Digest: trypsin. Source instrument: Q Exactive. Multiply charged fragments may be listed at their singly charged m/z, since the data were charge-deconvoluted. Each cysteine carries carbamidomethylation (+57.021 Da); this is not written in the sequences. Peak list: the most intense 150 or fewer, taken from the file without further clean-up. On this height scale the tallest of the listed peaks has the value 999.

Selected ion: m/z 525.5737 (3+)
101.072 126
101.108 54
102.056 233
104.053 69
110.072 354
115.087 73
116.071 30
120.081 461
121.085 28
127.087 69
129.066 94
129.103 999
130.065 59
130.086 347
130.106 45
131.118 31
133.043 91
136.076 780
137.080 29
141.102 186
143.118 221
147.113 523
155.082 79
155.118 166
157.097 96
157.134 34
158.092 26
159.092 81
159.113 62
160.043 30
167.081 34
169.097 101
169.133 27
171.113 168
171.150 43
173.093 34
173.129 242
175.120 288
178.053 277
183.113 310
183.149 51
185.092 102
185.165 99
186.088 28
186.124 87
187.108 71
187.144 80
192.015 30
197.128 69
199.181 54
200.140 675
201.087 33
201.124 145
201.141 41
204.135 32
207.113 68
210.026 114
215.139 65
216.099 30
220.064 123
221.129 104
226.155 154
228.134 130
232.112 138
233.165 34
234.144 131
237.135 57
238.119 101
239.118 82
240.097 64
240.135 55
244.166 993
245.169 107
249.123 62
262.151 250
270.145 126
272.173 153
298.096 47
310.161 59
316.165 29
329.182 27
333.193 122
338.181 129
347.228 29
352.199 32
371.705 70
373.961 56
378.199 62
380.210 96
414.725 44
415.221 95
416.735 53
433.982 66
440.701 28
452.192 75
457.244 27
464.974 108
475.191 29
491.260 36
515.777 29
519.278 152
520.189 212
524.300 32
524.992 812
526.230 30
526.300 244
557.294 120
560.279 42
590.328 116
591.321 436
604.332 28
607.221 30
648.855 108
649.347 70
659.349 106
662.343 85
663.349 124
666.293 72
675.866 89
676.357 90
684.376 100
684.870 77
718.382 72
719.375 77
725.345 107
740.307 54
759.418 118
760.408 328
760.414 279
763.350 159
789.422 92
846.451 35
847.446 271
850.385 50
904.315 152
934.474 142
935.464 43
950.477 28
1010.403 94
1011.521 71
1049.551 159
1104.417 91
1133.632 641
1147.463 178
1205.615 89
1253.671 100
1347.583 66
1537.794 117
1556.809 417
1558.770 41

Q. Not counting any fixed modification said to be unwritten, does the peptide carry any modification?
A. No, nothing to report.

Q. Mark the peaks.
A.
imm K	101.108
imm H	110.072
imm F	120.081
imm F M+1	121.085
y1-H2O	129.103
y1-NH3	130.086
y1-H2O M+1	130.106
imm C(cam)	133.043
y1	147.113
a2	200.140
a2 M+1	201.141
y2-H2O	226.155
b2	228.134
y2	244.166
y2 M+1	245.169
b3	329.182
int. TVH	338.181
int. PCFD	520.189
y5	666.293
b6	725.345
y6	763.350
y7	850.385
y8	1010.403
y9	1147.463
y11	1347.583

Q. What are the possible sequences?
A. NITVHCSPCFDPK [high]